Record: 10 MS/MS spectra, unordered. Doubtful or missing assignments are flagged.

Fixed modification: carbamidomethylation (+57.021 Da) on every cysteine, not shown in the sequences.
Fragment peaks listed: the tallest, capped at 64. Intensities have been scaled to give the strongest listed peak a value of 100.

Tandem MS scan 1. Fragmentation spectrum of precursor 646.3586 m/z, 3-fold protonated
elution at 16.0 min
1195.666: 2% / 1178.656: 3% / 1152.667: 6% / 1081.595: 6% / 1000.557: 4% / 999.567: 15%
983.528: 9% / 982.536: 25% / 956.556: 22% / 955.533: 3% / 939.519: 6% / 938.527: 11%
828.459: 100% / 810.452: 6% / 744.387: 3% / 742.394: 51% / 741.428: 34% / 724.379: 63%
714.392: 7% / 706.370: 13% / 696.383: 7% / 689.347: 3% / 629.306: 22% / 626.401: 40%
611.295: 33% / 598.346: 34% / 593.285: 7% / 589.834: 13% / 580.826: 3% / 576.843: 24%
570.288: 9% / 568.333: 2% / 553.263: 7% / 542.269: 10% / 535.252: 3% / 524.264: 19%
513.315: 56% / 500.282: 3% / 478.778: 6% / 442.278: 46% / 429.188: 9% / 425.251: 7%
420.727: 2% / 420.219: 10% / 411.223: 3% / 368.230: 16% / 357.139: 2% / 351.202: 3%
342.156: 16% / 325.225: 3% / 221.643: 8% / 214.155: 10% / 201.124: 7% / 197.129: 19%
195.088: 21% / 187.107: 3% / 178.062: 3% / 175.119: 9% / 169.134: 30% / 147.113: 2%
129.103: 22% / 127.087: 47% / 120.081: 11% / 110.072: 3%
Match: GHFSISIPVK[Carbamyl]SDIAPVAR, secure
Formula: C87H141N25O25 | Theoretical neutral mass: 1936.0530 Da | Precursor mass error: +0.5 ppm | Explained intensity: 77% | Bond coverage: 14 of 17 | From protein: Alpha-2-macroglobulin (A2M, P01023)
Interpreted peaks:
110.072: immonium H
120.081: immonium F
169.134: internal-PV-CO
175.119: y1
195.088: b2
197.129: internal-PV
201.124: internal-SI
221.643: y4++
342.156: b3
368.230: internal-PVK[Carbamyl]
411.223: b8-H2O++
420.219: b8++
425.251: y4-NH3
429.188: b4
442.278: y4
500.282: y9++
513.315: y5
524.264: b5-H2O
542.269: b5
570.288: internal-PVK[Carbamyl]SD
589.834: y11-NH3++
598.346: y11++
611.295: b6-H2O
626.401: y6
629.306: b6
714.392: a7
724.379: b7-H2O
741.428: y7
742.394: b7
810.452: y8-H2O
828.459: y8
982.536: y9-NH3
999.567: y9
1081.595: y10-NH3
1178.656: y11-NH3
1195.666: y11

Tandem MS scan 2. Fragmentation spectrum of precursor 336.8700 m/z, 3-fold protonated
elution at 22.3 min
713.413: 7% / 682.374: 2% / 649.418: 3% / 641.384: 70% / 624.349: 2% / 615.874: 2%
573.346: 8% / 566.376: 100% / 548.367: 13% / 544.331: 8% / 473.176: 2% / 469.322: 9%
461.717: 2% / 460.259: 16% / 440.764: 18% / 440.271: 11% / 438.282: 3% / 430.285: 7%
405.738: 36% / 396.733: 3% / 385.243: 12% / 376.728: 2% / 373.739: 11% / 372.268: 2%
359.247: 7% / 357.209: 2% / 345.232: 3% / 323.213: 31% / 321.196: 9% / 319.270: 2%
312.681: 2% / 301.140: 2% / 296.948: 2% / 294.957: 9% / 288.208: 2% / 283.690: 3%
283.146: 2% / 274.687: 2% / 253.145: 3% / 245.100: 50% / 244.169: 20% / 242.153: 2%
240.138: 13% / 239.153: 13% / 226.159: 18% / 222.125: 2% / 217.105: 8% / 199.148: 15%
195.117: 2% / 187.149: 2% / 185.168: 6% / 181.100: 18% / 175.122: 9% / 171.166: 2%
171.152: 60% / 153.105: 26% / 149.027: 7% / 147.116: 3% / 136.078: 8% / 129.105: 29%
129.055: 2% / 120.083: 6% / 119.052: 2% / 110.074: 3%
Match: VVPM[Oxidation]PPKPK, secure
Formula: C47H81N11O11S | Theoretical neutral mass: 1007.5838 Da | Precursor mass error: +4.4 ppm | Explained intensity: 47% | Bond coverage: 7 of 8 | From protein: Zinc finger protein 200 (ZNF200, P98182)
Interpreted peaks:
129.105: y1-H2O
147.116: y1
171.152: a2
199.148: b2
226.159: y2-H2O
244.169: y2
283.690: y5++
323.213: internal-PPK
357.209: y6++
372.268: y3
373.739: y7-CH4SO++
405.738: y7++
469.322: y4
566.376: y5
573.346: b6-CH4SO
649.418: y6-CH4SO
713.413: y6

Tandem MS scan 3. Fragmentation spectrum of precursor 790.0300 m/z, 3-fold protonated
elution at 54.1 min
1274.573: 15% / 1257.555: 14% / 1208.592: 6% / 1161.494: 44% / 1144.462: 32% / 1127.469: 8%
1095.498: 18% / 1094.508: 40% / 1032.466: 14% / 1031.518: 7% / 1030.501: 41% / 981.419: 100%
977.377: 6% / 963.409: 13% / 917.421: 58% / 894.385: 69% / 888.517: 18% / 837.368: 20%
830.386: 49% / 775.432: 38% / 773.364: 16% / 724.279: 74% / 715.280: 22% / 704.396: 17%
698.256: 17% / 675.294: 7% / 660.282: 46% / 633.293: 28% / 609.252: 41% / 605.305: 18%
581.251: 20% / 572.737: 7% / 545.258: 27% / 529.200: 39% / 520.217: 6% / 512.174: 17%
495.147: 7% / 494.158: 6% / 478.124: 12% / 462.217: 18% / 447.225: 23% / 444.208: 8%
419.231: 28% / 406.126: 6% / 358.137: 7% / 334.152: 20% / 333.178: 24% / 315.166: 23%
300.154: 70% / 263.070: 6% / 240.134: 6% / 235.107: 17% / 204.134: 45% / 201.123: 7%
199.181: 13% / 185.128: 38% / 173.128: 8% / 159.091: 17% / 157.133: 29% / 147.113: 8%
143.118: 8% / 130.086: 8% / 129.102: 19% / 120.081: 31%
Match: LADFWGNNNEILSGLDM[Oxidation]EEGK, secure
Formula: C102H154N26O37S | Theoretical neutral mass: 2367.0689 Da | Precursor mass error: -0.3 ppm | Explained intensity: 79% | Bond coverage: 16 of 20 | From protein: Transport and Golgi organization protein 2 homolog (TANGO2, Q6ICL3)
Interpreted peaks:
120.081: immonium F
129.102: y1-H2O
130.086: y1-NH3
147.113: y1
157.133: a2
159.091: immonium W
173.128: internal-LS-CO
185.128: b2
201.123: internal-LS
204.134: y2
263.070: internal-DM[Oxidation]
300.154: b3
315.166: y3-H2O
333.178: y3
334.152: internal-FW
358.137: internal-NNE
406.126: internal-M[Oxidation]EE
419.231: a4
444.208: y4-H2O
447.225: b4
462.217: y4
520.217: internal-ADFW
545.258: y5-CH4SO
605.305: a5
609.252: y5
633.293: b5
660.282: y6-CH4SO
724.279: y6
773.364: y7-CH4SO
830.386: y8-CH4SO
837.368: y7
894.385: y8
917.421: y9-CH4SO
963.409: y9-H2O
981.419: y9
1030.501: y10-CH4SO
1032.466: b9
1094.508: y10
1144.462: b10-NH3
1161.494: b10
1257.555: b11-NH3
1274.573: b11

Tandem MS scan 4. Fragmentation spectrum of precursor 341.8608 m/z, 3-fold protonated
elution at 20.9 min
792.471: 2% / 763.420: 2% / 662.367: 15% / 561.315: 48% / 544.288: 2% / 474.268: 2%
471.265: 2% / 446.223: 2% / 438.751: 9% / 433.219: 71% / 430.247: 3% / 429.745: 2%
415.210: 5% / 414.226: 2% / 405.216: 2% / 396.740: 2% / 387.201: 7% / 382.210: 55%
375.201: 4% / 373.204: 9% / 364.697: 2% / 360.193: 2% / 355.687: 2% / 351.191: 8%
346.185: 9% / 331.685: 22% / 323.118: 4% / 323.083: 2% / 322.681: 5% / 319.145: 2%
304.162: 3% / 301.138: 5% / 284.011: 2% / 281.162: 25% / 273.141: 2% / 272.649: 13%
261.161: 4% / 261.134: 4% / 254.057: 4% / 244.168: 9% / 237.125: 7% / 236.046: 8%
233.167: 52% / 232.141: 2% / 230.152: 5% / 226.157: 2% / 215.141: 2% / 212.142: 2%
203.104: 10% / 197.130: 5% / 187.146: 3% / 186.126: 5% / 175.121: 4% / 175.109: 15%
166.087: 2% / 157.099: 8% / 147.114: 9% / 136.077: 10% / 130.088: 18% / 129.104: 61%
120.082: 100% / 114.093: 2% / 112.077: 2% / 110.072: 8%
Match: FITTKSNGR, secure
Formula: C44H74N14O14 | Theoretical neutral mass: 1022.5509 Da | Precursor mass error: +9.4 ppm | Explained intensity: 71% | Bond coverage: 8 of 8 | From protein: Leucine-rich repeat and immunoglobulin-like domain-containing nogo receptor-interacting protein 2 (LINGO2, Q7L985)
Interpreted peaks:
120.082: immonium F
175.109: internal-TT-CO
175.121: y1
187.146: internal-IT-CO
197.130: internal-IT-H2O
203.104: internal-TT
212.142: internal-TK-H2O
215.141: internal-IT
230.152: internal-TK
232.141: y2
233.167: a2
261.161: b2
272.649: y5-NH3++
281.162: y5++
322.681: y6-H2O++
331.685: y6++
346.185: y3
373.204: y7-H2O++
382.210: y7++
387.201: internal-KSNG
415.210: y4-H2O
429.745: y8-H2O++
430.247: y8-NH3++
433.219: y4
438.751: y8++
544.288: y5-NH3
561.315: y5
662.367: y6
763.420: y7

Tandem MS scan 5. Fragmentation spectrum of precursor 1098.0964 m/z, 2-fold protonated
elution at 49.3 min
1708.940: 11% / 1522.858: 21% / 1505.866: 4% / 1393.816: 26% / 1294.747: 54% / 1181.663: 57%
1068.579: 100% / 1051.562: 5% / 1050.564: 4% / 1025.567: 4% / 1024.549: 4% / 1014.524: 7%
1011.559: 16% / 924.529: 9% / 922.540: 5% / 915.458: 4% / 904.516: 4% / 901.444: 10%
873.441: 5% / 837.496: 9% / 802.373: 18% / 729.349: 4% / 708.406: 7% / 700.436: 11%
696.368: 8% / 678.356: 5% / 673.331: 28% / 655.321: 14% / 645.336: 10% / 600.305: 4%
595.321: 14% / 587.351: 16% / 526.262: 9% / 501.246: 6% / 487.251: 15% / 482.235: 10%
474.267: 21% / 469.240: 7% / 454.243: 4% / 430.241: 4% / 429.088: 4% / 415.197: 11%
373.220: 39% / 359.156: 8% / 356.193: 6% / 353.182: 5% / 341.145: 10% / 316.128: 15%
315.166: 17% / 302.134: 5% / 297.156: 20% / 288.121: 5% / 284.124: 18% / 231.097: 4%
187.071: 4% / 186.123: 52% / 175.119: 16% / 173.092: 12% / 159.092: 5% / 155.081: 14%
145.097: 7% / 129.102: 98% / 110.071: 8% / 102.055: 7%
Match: ATEGKWEVLIGSSHILTPTR, secure
Formula: C98H159N27O30 | Theoretical neutral mass: 2194.1746 Da | Precursor mass error: +1.7 ppm | Explained intensity: 79% | Bond coverage: 17 of 19 | From protein: Syntaxin-binding protein 2 (STXBP2, Q15833)
Interpreted peaks:
102.055: immonium E
110.071: immonium H
145.097: a2
155.081: b2-H2O
159.092: immonium W
173.092: b2
175.119: y1
186.123: internal-GK
187.071: internal-EG
231.097: internal-TE
284.124: b3-H2O
288.121: internal-TEG
297.156: internal-EGK-H2O
302.134: b3
315.166: internal-EGK
316.128: internal-WE
341.145: b4-H2O
356.193: y3-NH3
359.156: b4
373.220: y3
415.197: internal-WEV
469.240: b5-H2O
474.267: y4
487.251: b5
501.246: internal-EGKW
587.351: y5
645.336: a6
655.321: b6-H2O
673.331: b6
700.436: y6
802.373: b7
837.496: y7
873.441: a8
901.444: b8
924.529: y8
1011.559: y9
1014.524: b9
1050.564: y10-H2O
1051.562: y10-NH3
1068.579: y10
1181.663: y11
1294.747: y12
1393.816: y13
1522.858: y14
1708.940: y15

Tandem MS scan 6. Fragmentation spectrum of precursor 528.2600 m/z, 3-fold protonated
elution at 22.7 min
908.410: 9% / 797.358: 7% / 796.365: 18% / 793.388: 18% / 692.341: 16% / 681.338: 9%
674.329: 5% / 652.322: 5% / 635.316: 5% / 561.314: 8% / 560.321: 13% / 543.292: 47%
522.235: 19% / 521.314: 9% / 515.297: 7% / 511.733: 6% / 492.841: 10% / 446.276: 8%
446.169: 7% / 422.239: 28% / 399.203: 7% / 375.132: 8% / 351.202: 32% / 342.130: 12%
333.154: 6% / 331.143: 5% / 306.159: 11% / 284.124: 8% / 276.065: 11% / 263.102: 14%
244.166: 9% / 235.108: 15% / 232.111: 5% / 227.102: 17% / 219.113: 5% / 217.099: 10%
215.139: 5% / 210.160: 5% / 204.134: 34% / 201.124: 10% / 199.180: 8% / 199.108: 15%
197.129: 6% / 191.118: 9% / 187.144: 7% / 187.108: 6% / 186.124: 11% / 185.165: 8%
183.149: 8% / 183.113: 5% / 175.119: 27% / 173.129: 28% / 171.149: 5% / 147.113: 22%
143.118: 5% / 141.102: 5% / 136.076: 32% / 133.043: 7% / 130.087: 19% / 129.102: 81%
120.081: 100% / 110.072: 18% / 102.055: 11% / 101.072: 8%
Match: KVFANPEDCVAFGK isolated at M+1, probable
Formula: C71H108N18O21S | Theoretical neutral mass: 1580.7657 Da | Explained intensity: 61% | Bond coverage: 8 of 13 | From protein: Microsomal glutathione S-transferase 1 (MGST1, P10620)
Interpreted peaks:
102.055: immonium E
120.081: immonium F
129.102: y1-H2O
130.087: y1-NH3
133.043: immonium C(cam)
147.113: y1
186.124: y2-H2O
187.108: y2-NH3
191.118: internal-FA-CO
199.108: internal-PE-CO
204.134: y2
210.160: b2-H2O
219.113: internal-FA
227.102: internal-PE
276.065: internal-DC
331.143: internal-CVA
333.154: internal-FAN
342.130: internal-PED
351.202: y3
375.132: internal-DCV
422.239: y4
446.169: internal-DCVA
446.276: b4
511.733: y9++
522.235: b9-H2O++
543.292: b5-NH3
560.321: b5
681.338: y6
796.365: y7

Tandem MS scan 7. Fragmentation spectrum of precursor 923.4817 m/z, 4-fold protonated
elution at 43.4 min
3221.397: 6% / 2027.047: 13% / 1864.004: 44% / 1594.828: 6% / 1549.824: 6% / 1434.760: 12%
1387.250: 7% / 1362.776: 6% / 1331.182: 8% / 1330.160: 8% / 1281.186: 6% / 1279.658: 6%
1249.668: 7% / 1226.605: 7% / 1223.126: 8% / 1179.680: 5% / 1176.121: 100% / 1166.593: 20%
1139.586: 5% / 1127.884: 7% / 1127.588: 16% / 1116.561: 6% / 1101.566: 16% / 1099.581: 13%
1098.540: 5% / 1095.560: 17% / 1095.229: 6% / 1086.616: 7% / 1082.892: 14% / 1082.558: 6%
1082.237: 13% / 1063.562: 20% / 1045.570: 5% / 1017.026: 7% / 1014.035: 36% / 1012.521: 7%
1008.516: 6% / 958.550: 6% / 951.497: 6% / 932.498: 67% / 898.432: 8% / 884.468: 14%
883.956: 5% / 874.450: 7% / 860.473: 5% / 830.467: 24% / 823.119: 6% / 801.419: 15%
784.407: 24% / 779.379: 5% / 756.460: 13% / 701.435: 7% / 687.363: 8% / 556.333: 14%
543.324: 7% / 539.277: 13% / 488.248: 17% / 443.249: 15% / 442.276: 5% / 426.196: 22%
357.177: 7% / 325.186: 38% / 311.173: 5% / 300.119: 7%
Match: TVLELMNPEAQLPQVYPFAADLYQKELATLQR isolated at M+1, favoured / TVLELMNPEAQ[Deamidated]LPQVYPFAADLYQKELATLQR, outside chance
The 1 Da shift has two readings: isotope or deamidation.
From protein: Ras GTPase-activating-like protein IQGAP1 (IQGAP1, P46940)
Interpreted peaks (first sequence):
325.186: internal-PQV
426.196: internal-PEAQ
443.249: b4
488.248: internal-PQVY
539.277: internal-PEAQL
556.333: b5
687.363: b6
701.435: y6
784.407: y20+++
801.419: b7
830.467: y7
932.498: y16++
958.550: y8
1014.035: y17++
1063.562: y18++
1086.616: y9
1098.540: b10
1127.588: y19++
1176.121: y20++
1226.605: b11
1249.668: y10
1362.776: y11
1864.004: y16
2027.047: y17

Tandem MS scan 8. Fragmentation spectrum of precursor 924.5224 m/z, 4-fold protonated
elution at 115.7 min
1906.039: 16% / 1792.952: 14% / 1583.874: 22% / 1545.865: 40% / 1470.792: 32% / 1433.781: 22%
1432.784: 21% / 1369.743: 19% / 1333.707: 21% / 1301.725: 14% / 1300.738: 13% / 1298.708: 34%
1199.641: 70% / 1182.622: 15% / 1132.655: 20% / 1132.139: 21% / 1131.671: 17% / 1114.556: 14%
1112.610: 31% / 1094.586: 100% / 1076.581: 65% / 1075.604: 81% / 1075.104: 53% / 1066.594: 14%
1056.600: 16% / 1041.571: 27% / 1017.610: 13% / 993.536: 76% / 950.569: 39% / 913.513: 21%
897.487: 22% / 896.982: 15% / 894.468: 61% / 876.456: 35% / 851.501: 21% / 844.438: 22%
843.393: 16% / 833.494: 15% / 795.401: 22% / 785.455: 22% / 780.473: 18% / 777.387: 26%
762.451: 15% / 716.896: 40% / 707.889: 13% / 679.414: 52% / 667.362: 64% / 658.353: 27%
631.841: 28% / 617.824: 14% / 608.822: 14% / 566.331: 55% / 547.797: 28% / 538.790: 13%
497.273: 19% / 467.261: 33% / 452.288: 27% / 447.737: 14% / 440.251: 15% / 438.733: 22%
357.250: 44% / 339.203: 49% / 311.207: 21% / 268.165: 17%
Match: IHPSTASTVVTPAAVLPGLAQVITAVSAQQNSNLIPK isolated at M+1, probable
Formula: C164H277N45O51 | Theoretical neutral mass: 3693.0465 Da | Explained intensity: 78% | Bond coverage: 18 of 36 | From protein: Zinc fingers and homeoboxes protein 1 (ZHX1, Q9UKY1)
Interpreted peaks:
268.165: internal-LPG
339.203: internal-PAAV
357.250: y3
438.733: b9-H2O++
447.737: b9++
452.288: internal-PAAVL
467.261: internal-PGLAQ
497.273: b10++
538.790: b11-H2O++
547.797: b11++
566.331: internal-PGLAQV
631.841: b13++
658.353: b14-H2O++
667.362: b14++
707.889: b15-H2O++
716.896: b15++
777.387: b8-H2O
785.455: y7
795.401: b8
876.456: b9-H2O
894.468: b9
897.487: y17-NH3++
913.513: y8
993.536: b10
1041.571: y9
1066.594: y21-NH3++
1075.104: y21++
1075.604: y21++ M+1
1076.581: b11-H2O
1094.586: b11
1112.610: y10
1182.622: y11-NH3
1199.641: y11
1298.708: y12
1300.738: y26++
1333.707: b14
1369.743: y13
1432.784: b15
1433.781: b15 M+1
1470.792: y14
1545.865: b16
1583.874: y15

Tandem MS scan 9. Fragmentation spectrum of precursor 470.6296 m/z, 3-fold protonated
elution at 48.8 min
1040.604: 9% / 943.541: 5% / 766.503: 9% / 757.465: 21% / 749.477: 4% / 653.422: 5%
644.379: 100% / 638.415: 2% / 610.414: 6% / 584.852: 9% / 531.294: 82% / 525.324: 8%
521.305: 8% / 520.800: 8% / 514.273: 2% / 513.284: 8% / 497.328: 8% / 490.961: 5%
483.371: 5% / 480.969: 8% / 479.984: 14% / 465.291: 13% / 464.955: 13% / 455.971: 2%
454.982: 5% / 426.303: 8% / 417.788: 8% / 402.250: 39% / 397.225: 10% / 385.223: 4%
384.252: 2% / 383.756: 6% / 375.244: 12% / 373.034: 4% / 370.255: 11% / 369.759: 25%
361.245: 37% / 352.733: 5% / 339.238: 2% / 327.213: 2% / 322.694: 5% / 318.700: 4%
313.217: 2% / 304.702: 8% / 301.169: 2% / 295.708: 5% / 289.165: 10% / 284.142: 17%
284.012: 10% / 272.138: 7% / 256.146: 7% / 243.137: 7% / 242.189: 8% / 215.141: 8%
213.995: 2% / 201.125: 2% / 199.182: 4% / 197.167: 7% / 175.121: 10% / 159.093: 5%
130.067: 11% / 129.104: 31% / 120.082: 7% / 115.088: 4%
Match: KLKPWLLEINR, secure
Formula: C67H112N18O15 | Theoretical neutral mass: 1408.8555 Da | Precursor mass error: +8.2 ppm | Explained intensity: 65% | Bond coverage: 9 of 10 | From protein: Tubulin polyglutamylase TTLL7 (TTLL7, Q6ZT98)
Interpreted peaks:
159.093: immonium W
175.121: y1
215.141: internal-LE-CO
242.189: b2
243.137: internal-LE
256.146: internal-PW-CO
272.138: y2-NH3
284.142: internal-PW
289.165: y2
318.700: b5-NH3++
322.694: y5++
327.213: b5++
375.244: b6-NH3++
383.756: b6++
385.223: y3-NH3
397.225: internal-PWL
402.250: y3
464.955: p-NH3+++
465.291: p-NH3+++ M+1
513.284: y4-H2O
514.273: y4-NH3
520.800: y8++
521.305: y8++ M+1
525.324: internal-LKPW
531.294: y4
584.852: y9++
644.379: y5
653.422: b5
749.477: b6-NH3
757.465: y6
766.503: b6
943.541: y7
1040.604: y8

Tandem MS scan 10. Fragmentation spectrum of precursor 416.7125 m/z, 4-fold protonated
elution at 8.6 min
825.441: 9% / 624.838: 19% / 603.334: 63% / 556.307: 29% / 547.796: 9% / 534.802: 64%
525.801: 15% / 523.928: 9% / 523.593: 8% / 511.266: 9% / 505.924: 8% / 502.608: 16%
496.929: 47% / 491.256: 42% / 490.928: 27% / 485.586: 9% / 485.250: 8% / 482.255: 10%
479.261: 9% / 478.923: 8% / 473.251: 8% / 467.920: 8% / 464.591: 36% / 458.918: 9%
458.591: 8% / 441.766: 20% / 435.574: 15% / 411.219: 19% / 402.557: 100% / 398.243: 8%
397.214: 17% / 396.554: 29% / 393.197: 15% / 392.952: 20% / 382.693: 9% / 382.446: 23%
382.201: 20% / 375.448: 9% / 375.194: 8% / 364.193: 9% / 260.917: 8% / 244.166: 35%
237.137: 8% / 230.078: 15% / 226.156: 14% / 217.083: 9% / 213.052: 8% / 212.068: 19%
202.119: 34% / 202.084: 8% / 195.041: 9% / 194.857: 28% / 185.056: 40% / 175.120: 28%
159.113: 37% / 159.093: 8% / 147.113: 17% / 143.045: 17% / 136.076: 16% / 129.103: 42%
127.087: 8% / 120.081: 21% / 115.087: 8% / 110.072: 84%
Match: [Carbamyl]-DNSVHWERPQKPK, secure
Formula: C72H110N24O22 | Theoretical neutral mass: 1662.8227 Da | Precursor mass error: -1.1 ppm | Explained intensity: 39% | Bond coverage: 7 of 12 | From protein: Alpha-2-macroglobulin (A2M, P01023)
Interpreted peaks:
110.072: immonium H
129.103: y1-H2O
147.113: y1
159.093: immonium W
226.156: y2-H2O
244.166: y2
402.557: y9+++
441.766: y7++
464.591: y11+++
502.608: y12+++
511.266: internal-ERPQ
525.801: y8-H2O++
534.802: y8++
603.334: y9++

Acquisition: Sample origin: Homo sapiens. Digestion enzyme: trypsin. Fragmentation used: HCD.